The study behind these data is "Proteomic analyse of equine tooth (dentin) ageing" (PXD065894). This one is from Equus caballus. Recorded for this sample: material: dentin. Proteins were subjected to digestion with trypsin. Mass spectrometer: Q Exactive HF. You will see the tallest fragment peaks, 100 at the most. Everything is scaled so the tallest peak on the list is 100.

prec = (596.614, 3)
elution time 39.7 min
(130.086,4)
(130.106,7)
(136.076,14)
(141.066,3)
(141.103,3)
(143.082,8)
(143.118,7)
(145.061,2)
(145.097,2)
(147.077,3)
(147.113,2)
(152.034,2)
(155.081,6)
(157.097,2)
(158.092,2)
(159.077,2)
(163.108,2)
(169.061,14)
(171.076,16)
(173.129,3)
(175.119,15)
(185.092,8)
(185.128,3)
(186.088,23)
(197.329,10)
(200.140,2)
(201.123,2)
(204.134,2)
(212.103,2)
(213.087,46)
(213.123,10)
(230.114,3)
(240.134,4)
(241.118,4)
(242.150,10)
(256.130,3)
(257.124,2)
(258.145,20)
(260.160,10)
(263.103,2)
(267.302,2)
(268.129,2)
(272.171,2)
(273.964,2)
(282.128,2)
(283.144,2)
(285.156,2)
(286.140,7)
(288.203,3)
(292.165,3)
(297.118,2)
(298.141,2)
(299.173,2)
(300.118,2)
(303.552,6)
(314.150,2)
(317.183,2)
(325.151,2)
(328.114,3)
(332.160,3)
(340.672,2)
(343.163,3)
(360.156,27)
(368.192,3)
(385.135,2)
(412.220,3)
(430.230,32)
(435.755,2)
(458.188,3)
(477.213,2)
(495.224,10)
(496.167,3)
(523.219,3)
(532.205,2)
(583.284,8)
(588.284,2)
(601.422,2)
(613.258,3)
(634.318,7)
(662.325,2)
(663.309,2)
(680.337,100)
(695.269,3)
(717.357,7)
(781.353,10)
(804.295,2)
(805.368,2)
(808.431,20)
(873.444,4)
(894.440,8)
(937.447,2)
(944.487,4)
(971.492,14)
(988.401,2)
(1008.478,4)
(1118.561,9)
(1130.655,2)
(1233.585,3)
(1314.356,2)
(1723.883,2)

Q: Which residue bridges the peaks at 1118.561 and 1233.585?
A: That is a gap of 115.024, so it matches aspartate (D) (residue mass 115.027).

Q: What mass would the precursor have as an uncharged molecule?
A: 1786.820 Da, found by subtracting 1.00728 from the m/z and multiplying the difference by 3.

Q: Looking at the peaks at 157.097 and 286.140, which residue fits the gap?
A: The gap comes to 129.043. The residue that fits is glutamate (E), residue mass 129.043.

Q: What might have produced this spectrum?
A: [+57.0215]-VEGDPDFYKPGTSYR
Confidence in the match: 85%

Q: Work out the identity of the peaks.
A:
136.076,immonium Y
157.097,b1
158.092,y1-NH3
175.119,y1
256.130,PGT internal
258.145,a2
268.129,b2-H2O
283.144,y5-H2O²⁺
286.140,b2
325.151,b3-H2O
328.114,DPD internal
332.160,y6-NH3²⁺
340.672,y6²⁺
343.163,b3
360.156,PDF internal
385.135,GDPD internal
458.188,b4
523.219,PDFY internal
583.284,y5
662.325,y6-H2O
663.309,y6-NH3
680.337,y6
808.431,y7
971.492,y8
1118.561,y9
1233.585,y10